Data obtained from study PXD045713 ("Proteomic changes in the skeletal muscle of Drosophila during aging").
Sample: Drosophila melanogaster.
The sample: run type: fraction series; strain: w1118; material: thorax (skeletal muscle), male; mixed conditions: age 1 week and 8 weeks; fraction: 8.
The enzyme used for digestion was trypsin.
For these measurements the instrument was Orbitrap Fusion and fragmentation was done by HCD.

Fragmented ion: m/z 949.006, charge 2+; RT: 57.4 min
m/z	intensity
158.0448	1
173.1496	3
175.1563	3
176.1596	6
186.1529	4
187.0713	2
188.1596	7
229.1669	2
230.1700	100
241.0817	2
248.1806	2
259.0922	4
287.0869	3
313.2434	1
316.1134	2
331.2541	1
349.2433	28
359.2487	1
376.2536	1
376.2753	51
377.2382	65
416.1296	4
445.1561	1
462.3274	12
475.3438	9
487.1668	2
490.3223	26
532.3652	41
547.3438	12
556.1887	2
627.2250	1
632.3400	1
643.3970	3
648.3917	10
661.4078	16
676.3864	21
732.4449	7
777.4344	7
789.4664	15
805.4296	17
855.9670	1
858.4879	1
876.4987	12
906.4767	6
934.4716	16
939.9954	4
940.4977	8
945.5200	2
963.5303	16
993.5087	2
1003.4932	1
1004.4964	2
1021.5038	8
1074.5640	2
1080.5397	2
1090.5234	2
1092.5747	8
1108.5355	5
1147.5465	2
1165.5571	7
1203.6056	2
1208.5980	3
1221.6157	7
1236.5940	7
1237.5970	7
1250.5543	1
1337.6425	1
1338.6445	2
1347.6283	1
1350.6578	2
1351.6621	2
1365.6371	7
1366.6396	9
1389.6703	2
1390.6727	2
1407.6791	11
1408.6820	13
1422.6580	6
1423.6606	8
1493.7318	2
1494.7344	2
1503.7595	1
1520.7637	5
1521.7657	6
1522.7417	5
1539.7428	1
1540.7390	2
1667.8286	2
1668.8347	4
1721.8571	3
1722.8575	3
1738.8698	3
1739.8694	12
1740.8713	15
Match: (+229.16)-FIGEEESSGAEGVK(+229.16)
Probability: 99%
Mods: a TMT 6/10/11-plex tag on the N-terminus and a TMT 6/10/11-plex tag on K14; Explained intensity: 87%; Backbone bonds with an ion: 13 of 13; From protein: Inositol-1-monophosphatase (Dmel\CG9391, Q7KTW5); Organism: Drosophila melanogaster; Neutral mass: 1895.997 Da; Residues whose order the peaks leave open: none
Matched peaks:
376.2753 y1
475.3438 y2
532.3652 y3
661.4078 y4
732.4449 y5
789.4664 y6
876.4987 y7
963.5303 y8
1092.5747 y9
1221.6157 y10
1350.6578 y11
1407.6791 y12
1520.7637 y13
377.2382 b1
490.3223 b2
547.3438 b3
676.3864 b4
805.4296 b5
934.4716 b6
1021.5038 b7
1108.5355 b8
1165.5571 b9
1236.5940 b10
1365.6371 b11
1422.6580 b12
359.2487 y1-17
643.3970 y4-18
858.4879 y7-18
945.5200 y8-18
1074.5640 y9-18
1203.6056 y10-18
1389.6703 y12-18
1003.4932 b7-18
1090.5234 b8-18
1147.5465 b9-18
1347.6283 b11-18
349.2433 a1
462.3274 a2
648.3917 a4
777.4344 a5
906.4767 a6
993.5087 a7
1080.5397 a8
1208.5980 a10
1337.6425 a11
939.9954 parent-18^2+
187.0713 internal GE
241.0817 internal EE-18
259.0922 internal EE
316.1134 internal GEE
445.1561 internal GEEE
230.1700 intact tag
940.4977 parent-18^2+ M+1
1237.5970 b10 M+1
1338.6445 a11 M+1
1351.6621 y11 M+1
1366.6396 b11 M+1
1390.6727 y12-18 M+1
1408.6820 y12 M+1
1423.6606 b12 M+1
1521.7657 y13 M+1